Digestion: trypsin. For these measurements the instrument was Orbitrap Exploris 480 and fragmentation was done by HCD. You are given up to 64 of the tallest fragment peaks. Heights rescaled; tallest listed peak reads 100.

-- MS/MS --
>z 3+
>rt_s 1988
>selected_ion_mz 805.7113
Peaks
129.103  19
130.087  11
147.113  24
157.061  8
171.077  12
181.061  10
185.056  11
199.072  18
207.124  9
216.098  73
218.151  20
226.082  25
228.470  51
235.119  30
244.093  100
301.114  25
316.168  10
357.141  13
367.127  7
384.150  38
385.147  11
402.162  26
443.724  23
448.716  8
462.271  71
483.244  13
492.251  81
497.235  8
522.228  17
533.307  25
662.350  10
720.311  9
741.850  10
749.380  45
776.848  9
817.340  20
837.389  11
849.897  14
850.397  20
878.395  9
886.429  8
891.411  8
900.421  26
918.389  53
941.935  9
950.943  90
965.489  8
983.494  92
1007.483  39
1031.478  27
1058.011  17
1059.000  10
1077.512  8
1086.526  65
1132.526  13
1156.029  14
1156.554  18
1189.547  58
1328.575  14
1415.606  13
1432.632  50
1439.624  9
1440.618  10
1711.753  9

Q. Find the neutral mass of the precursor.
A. Evaluating 3 × (m/z − 1.00728) gives 2414.112 Da.

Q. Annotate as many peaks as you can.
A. 244.093 = b2, 983.494 = y9, 950.943 = y18²⁺, 492.251 = y9²⁺, 216.098 = a2, 462.271 = y4, 1086.526 = y21²⁺, 1432.632 = b14, 749.380 = y7, 1007.483 = y19²⁺, 384.150 = b4-H2O, 235.119 = int(PH), 900.421 = y17²⁺, 402.162 = b4, 533.307 = y5, 301.114 = b3, 226.082 = b2-H2O, 147.113 = y1, 443.724 = y8²⁺, 218.151 = y2, 850.397 = y16²⁺ isotope, 129.103 = y1-H2O, 522.228 = int(PHSEA), 1058.011 = y20²⁺, 849.897 = y16²⁺, 1415.606 = b14-NH3, 483.244 = y9-H2O²⁺, 130.087 = y1-NH3, 662.350 = y6, 316.168 = int(APF), 941.935 = y18-H2O²⁺, 207.124 = int(PH-CO), 1077.512 = y21-H2O²⁺, 965.489 = y9-H2O, 891.411 = y17-H2O²⁺, 497.235 = b5-H2O

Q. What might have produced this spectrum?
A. NEGTITTSENRGGDPHSEAPFAK
Est. probability: 99%
Competing matches: none

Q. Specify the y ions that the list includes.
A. y1, y2, y4, y5, y6, y7, y8, y9, y16, y17, y18, y19, y20 and y21.

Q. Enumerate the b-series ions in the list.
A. b2, b3, b4 and b14.